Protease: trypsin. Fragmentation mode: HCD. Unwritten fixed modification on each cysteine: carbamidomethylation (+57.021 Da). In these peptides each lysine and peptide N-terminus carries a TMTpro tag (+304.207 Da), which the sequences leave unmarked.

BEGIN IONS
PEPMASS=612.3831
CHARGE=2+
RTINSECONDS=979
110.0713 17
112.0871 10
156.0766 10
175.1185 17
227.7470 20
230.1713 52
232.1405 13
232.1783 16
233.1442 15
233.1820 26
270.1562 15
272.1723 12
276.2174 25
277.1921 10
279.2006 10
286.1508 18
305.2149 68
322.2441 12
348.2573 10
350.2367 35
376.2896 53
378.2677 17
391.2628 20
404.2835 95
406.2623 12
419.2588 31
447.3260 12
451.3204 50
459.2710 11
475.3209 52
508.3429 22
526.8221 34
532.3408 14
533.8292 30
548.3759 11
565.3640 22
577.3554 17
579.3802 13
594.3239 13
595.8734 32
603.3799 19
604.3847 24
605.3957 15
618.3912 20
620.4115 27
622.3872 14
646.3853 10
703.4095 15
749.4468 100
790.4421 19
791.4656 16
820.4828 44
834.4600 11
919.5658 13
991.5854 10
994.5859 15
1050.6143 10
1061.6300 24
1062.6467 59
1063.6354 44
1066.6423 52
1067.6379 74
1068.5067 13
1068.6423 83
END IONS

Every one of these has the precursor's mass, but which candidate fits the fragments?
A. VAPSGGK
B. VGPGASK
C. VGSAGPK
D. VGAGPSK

VAPSGGK (A).

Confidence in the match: 95%
Assigned peaks:
m/z 451.3204: y1
m/z 508.3429: y2
m/z 565.3640: y3
m/z 749.4468: y5
m/z 820.4828: y6
m/z 404.2835: b1
m/z 475.3209: b2
m/z 376.2896: a1
m/z 447.3260: a2
m/z 603.3799: prec-H2O++
m/z 305.2149: cleaved tag